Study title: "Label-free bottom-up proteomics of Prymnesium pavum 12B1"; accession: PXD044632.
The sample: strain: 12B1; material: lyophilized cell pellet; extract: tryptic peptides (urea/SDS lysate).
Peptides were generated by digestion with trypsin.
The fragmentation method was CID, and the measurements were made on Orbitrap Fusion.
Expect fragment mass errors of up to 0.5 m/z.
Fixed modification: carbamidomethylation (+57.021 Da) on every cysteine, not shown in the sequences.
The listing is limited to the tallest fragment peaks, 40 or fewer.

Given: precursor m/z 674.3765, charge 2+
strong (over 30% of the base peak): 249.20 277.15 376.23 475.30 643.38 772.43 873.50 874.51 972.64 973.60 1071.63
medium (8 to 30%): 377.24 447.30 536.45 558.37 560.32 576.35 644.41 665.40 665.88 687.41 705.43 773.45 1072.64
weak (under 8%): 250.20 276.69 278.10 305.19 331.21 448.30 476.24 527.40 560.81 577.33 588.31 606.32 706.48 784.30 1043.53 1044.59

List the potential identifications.
1. YLVVTEPQLSAK (firm, 99%)

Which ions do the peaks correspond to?
305.19 -> y3, 643.38 -> y6, 772.43 -> y7, 873.50 -> y8, 972.64 -> y9, 1071.63 -> y10, 536.45 -> y10++, 277.15 -> b2, 376.23 -> b3, 475.30 -> b4, 576.35 -> b5, 705.43 -> b6, 1043.53 -> b9, 527.40 -> y10-H2O++, 558.37 -> b5-H2O, 687.41 -> b6-H2O, 784.30 -> b7-H2O, 249.20 -> a2, 447.30 -> a4, 665.40 -> prec-H2O++, 377.24 -> b3 isotope, 476.24 -> b4 isotope, 577.33 -> b5 isotope, 644.41 -> y6 isotope, 706.48 -> b6 isotope, 773.45 -> y7 isotope, 874.51 -> y8 isotope, 973.60 -> y9 isotope, 1044.59 -> b9 isotope, 1072.64 -> y10 isotope

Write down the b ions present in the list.
b2, b3, b4, b5, b6 and b9.

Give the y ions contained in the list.
y3, y6, y7, y8, y9 and y10.

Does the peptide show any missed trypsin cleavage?
There are none.

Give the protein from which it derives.
phosphoribosylformylglycinamidine synthase (AB1Y20_008975, A0AB34K323), residues 130 to 141.